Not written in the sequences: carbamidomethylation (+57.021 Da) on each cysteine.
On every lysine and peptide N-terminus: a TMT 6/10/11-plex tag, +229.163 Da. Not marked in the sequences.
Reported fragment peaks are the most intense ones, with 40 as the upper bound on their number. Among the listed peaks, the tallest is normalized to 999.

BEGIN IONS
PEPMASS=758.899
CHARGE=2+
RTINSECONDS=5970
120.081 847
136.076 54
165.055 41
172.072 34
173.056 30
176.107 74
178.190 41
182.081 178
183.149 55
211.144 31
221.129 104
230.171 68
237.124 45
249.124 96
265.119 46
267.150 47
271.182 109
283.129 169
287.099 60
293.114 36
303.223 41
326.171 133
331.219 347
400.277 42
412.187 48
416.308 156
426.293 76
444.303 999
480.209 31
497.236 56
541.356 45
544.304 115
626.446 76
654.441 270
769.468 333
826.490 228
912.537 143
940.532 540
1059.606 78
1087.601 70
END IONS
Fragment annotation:
444.303 b2
120.081 imm. F
940.532 b7
331.219 b1
769.468 b5
654.441 b4
826.490 b6
182.081 y1
283.129 y2
416.308 a2
912.537 a7
326.171 PID internal
221.129 FT-CO internal
249.124 FT internal
1059.606 a8
426.293 b2-H2O
626.446 a4
1087.601 b8
230.171 whole tag
287.099 DGN internal
497.236 PIDGN internal
183.149 IP-CO internal
136.076 imm. Y
412.187 y3-H2O
265.119 y2-H2O
541.356 b3
303.223 a1
172.072 GN internal
211.144 IP internal
173.056 DG internal
Putative IDs: {"TIPIDGNFFTY": "almost certain, 99%"}
Formula: C70[13C]4H106N13[15N]O20; Explained intensity: 90%; Bond coverage: 10 of 10; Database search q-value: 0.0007; Protein match: Aldehyde dehydrogenase 1A1 (ALDH1A1, P00352); Location: 144-154; Taxon: Homo sapiens; Observed mass: 1515.783 Da; Peptide ends: one end was not made by the enzyme; Residues the ladder does not order: none

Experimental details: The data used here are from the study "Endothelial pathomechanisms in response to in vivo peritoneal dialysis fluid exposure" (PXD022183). The sample was taken from Homo sapiens. Proteins were digested with trypsin. Which instrument and fragmentation? Q Exactive and HCD.